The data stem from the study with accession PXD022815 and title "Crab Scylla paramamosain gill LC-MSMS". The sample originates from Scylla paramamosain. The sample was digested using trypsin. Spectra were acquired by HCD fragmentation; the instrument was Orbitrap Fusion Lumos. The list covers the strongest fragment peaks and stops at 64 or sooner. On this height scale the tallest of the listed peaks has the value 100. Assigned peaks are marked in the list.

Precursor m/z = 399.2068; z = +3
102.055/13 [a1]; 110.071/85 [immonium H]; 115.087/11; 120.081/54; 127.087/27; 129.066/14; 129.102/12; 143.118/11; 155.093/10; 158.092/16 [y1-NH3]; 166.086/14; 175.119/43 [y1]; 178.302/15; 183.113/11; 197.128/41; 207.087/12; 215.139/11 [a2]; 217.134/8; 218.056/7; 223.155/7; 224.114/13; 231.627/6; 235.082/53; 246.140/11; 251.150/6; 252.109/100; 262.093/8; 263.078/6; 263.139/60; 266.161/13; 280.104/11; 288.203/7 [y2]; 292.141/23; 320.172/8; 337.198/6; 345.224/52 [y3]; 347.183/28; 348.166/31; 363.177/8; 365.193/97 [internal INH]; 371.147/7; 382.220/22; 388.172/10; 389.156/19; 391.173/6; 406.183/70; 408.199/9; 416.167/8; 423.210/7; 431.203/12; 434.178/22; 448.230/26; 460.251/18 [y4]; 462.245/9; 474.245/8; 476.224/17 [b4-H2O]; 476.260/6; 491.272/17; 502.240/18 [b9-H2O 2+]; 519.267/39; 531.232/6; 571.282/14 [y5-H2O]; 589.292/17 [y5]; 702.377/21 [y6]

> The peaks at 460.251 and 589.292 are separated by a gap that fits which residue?
The distance between the peaks is 129.041, which fits the residue mass of glutamate (E), 129.043.

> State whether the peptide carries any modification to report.
Modifications to report: none.

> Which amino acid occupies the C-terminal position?
That is arginine (R).

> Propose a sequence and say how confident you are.
- EINHLEDGLR: confident, 99%